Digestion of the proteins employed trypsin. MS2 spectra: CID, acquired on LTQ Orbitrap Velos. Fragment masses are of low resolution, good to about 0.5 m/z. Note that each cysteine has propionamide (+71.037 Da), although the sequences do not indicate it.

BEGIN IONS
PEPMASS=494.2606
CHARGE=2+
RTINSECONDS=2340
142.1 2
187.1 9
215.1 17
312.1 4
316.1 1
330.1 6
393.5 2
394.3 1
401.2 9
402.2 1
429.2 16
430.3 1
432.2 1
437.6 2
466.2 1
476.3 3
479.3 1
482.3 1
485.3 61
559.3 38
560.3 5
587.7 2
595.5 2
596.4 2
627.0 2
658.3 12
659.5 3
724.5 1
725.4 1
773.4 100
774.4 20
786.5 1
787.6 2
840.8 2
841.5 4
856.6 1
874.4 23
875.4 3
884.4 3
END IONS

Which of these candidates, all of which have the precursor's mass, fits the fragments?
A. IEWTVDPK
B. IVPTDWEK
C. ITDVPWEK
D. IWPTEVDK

Choice C (ITDVPWEK).

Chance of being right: 99%
Interpreted peaks: 187.1 (a2), 215.1 (b2), 312.1 (b3-H2O), 330.1 (b3), 401.2 (a4), 429.2 (b4), 430.3 (b4 iso1), 437.6 (y7 2+), 485.3 (precursor-H2O 2+), 559.3 (y4), 560.3 (y4 iso1), 658.3 (y5), 659.5 (y5 iso1), 773.4 (y6), 774.4 (y6 iso1), 841.5 (b7), 874.4 (y7), 875.4 (y7 iso1)